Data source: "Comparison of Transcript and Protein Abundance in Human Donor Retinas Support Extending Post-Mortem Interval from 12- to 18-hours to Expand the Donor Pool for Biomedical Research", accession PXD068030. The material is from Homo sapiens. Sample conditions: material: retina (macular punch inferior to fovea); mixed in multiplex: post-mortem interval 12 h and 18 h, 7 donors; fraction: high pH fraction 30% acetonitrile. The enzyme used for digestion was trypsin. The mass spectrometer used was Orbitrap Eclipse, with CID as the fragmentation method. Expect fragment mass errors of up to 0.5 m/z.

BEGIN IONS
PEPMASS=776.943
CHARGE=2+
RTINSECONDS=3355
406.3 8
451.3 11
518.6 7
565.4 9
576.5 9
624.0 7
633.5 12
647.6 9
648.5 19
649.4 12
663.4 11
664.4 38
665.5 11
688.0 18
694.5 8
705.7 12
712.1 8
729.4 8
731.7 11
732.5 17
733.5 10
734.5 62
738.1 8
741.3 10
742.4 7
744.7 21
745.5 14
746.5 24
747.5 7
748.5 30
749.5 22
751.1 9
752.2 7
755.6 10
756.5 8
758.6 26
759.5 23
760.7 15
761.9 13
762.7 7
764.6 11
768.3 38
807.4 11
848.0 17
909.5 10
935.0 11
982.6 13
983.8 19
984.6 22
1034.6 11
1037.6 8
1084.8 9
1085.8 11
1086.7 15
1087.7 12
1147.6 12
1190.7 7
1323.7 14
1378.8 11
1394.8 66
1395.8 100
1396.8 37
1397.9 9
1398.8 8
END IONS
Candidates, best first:
1. [+304.2071]-TLNIYQNLNR 0.90
Formula: C62[13C]7H114N18[15N]2O20
Calculated mass: 1551.8694 Da
Bonds covered: 7 of 9
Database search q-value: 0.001
Protein: Rod cGMP-specific 3',5'-cyclic phosphodiesterase subunit beta (PDE6B, P35913)
Protein positions: 641-650
Species: Homo sapiens
Peptide ends: one end was not made by the enzyme
Assignments:
- precursor-H2O(2+), 768.3
- b4, 746.5
- b3, 633.5
- y9, 1147.6
- y8, 1034.6
- y6, 807.4
- b9, 1378.8
- b5, 909.5
- b6, 1037.6
- b1, 406.3
- b4-NH3, 729.4
- b4+i, 747.5